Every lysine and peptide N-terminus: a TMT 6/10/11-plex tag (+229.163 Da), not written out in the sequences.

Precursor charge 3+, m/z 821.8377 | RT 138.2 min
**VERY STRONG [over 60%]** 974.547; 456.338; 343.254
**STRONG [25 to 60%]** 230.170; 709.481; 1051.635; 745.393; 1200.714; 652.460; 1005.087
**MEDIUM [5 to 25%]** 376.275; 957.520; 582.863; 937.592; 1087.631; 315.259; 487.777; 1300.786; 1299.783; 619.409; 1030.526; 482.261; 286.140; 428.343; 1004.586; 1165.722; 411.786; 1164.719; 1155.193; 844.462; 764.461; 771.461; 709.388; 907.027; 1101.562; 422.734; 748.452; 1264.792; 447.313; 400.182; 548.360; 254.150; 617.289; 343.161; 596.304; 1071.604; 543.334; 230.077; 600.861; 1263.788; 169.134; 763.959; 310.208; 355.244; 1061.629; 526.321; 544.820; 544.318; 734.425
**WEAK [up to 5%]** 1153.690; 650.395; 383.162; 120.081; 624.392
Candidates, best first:
#1 LLPVGLDNLVLIPEESRK [high]
Modified residues: only the fixed ones
Matched intensity: 76%
Source protein: Protein hu-li tai shao (hts, Q02645)
Location: 304-321
Observed mass: 2462.491 Da
Peaks accounted for: int. DN at 230.077 | cleaved tag at 230.170 | int. PVG at 254.150 | int. GLD at 286.140 | y3++ at 310.208 | a1 at 315.259 | int. LDN at 343.161 | b1 at 343.254 | y1 at 376.275 | int. GLDN at 400.182 | a2 at 428.343 | b2 at 456.338 | int. PVGLD at 482.261 | y6++ at 487.777 | y7++ at 544.318 | y7++ iso1 at 544.820 | int. PVGLDN at 596.304 | y8++ at 600.861 | y3 at 619.409 | y9++ at 650.395 | b4 at 652.460 | b5 at 709.481 | y4 at 748.452 | y11++ at 763.959 | y11++ iso1 at 764.461 | b7 at 937.592 | y6-NH3 at 957.520 | y6 at 974.547 | y16++ at 1004.586 | b8 at 1051.635 | y7 at 1087.631 | b9 at 1164.719 | b9 iso1 at 1165.722 | y8 at 1200.714 | b10 at 1263.788 | b10 iso1 at 1264.792 | y9 at 1299.783 | y9 iso1 at 1300.786

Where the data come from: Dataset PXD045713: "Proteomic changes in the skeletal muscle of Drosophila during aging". Material from Drosophila melanogaster was analysed. Sample conditions: run type: fraction series; strain: w1118; material: thorax (skeletal muscle), male; mixed conditions: age 1 week and 8 weeks; fraction: 11. Digestion: trypsin. Instrument and fragmentation method: Orbitrap Fusion, HCD.